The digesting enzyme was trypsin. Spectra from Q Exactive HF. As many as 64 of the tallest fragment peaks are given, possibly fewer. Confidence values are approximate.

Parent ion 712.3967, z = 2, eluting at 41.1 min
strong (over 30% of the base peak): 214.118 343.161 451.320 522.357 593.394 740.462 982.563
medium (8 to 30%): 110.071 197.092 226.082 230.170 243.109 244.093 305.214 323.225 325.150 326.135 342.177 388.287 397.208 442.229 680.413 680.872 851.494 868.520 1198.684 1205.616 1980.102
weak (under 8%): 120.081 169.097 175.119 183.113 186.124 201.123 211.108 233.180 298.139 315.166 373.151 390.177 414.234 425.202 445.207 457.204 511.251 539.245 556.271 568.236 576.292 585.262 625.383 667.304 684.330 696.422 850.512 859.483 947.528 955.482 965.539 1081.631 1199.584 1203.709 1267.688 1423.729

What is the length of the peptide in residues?
A total of 10 residues.

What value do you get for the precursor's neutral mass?
Neutral mass = 2 × (m/z − 1.00728) = 1422.779 Da.

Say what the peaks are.
593.39  y_3
343.16  b_3
740.46  y_4
522.36  y_2
451.32  y_1
214.12  b_2
982.56  y_6
244.09  int. NE
243.11  int. NQ
326.14  b_3-NH3
868.52  y_5
325.15  b_3-H2O
851.49  y_5-NH3
305.21  intact tag
226.08  int. NE-H2O
197.09  b_2-NH3
342.18  int. VNQ
442.23  b_4
965.54  y_6-NH3
390.18  int. NQF
315.17  a_3
1081.63  y_7
425.20  b_4-NH3
667.30  b_6-NH3
539.25  b_5-NH3
556.27  b_5
186.12  a_2
457.20  int. NEVN
684.33  b_6
120.08  imm F
414.23  a_4

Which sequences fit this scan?
- VNEVNQFAAK[TMTpro]: confident

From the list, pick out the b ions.
b2, b3, b4, b5 and b6.

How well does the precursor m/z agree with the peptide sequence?
The m/z should be 712.3969 in theory, so the error is -0.2 ppm.

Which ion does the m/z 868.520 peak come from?
Assignment for m/z 868.520: y_5, i.e. the last 5 residues (QFAAK), charge 1+.

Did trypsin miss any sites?
No site was missed.